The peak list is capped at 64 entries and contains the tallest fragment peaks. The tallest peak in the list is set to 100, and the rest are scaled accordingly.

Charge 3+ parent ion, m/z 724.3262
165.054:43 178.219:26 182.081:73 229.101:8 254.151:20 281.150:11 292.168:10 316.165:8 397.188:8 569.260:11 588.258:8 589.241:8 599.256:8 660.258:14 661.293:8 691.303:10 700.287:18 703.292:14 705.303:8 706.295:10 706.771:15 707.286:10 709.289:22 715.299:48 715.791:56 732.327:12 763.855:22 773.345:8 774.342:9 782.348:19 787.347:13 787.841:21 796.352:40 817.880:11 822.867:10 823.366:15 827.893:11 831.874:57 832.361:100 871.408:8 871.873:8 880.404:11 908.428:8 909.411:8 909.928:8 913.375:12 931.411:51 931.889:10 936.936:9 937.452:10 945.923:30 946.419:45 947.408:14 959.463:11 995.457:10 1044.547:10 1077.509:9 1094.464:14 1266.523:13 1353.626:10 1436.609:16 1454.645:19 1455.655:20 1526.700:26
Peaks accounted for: y1 +Y 182.081, y2 +V 281.150, y10 1077.509, b6 588.258, b7 +D 703.292, b9 +EV 931.411, b10 +Y 1094.464, b12 +TA 1266.523, b14 +ST 1454.645, b15^2 +H 796.352, b16^2 +A 831.874, b17^2 +P 880.404, b18^2 +M 945.923, b19^2 +V 995.457, b9-H2O 913.375, b14-H2O 1436.609, b15-H2O^2 787.347, b15-NH3^2 787.841, b16-H2O^2 822.867, b16-NH3^2 823.366, b17-H2O^2 871.408, b17-NH3^2 871.873, int(ASTH) 397.188, b18^2+i 946.419, b14+i 1455.655
Match: KGDGTEDEVYTASTHAPMVY, 0.99
Modifications: none | Molecular formula: C93H139N23O35S | Calculated monoisotopic mass: 2169.9525 Da | Matched intensity: 44% | Cleavages seen: 11 of 19

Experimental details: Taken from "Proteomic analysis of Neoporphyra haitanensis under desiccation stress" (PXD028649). Material from Pyropia haitanensis was analysed. Freeze-dried thalli lysed in SDT buffer, acetone-precipitated, trypsin-digested, desalted; peptides fractionated and analysed by nano-LC (Easy-nLC 1200, PepMap C18) MS/MS on an Orbitrap Fusion Lumos; label-free quantification. Sample conditions: material: thalli; treatment: desiccation to 5% relative water content. The protease here was trypsin. Spectra were acquired by HCD fragmentation; the instrument was Orbitrap Fusion Lumos.